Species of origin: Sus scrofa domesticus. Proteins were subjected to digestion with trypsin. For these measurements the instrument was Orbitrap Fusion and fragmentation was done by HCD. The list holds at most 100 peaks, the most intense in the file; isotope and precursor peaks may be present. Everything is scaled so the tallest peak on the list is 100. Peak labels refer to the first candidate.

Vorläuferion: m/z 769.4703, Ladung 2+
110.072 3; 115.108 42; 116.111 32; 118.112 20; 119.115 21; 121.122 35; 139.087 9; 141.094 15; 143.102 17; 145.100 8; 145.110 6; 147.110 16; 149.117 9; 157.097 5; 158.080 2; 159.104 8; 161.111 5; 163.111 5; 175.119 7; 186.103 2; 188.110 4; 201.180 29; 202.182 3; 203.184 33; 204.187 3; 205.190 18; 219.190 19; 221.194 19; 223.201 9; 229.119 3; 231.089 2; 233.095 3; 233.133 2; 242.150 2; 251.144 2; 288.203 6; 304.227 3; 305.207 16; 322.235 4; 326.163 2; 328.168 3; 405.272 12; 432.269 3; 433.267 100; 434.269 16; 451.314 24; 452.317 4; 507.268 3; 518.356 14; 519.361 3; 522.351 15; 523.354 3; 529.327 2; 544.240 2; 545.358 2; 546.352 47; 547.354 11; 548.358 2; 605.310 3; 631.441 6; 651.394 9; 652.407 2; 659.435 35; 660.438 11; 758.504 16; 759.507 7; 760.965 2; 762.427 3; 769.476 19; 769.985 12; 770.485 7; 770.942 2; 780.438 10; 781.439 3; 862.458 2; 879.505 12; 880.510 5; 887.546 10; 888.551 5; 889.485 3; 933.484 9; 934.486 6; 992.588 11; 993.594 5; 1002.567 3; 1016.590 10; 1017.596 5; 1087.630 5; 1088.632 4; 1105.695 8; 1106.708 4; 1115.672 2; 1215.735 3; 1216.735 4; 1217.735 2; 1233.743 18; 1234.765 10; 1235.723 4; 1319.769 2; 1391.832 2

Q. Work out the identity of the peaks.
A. 115.108 [reporter], 116.111 [reporter], 118.112 [reporter], 119.115 [reporter], 121.122 [reporter], 229.119 [internal VE], 405.272 [a1], 433.267 [b1], 434.269 [b1 M+1], 451.314 [y1], 452.317 [y1 M+1], 518.356 [a2], 519.361 [a2 M+1], 522.351 [y2], 523.354 [y2 M+1], 529.327 [b2-NH3], 546.352 [b2], 547.354 [b2 M+1], 548.358 [b2 M+2], 631.441 [a3], 651.394 [y3], 659.435 [b3], 660.438 [b3 M+1], 758.504 [b4], 759.507 [b4 M+1], 760.965 [precursor-NH3^2], 762.427 [y4-H2O], 780.438 [y4], 781.439 [y4 M+1], 879.505 [y5], 880.510 [y5 M+1], 887.546 [b5], 888.551 [b5 M+1], 992.588 [y6], 993.594 [y6 M+1], 1016.590 [b6], 1017.596 [b6 M+1], 1087.630 [b7], 1088.632 [b7 M+1]

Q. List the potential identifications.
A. (+304.21)-QIIVEEAK(+304.21)
Confidence: very high

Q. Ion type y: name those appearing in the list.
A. y1, y2, y3, y4, y5 and y6.

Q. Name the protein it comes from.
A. Cofilin-2 (CFL2, Q5G6V9), residues 46 to 53.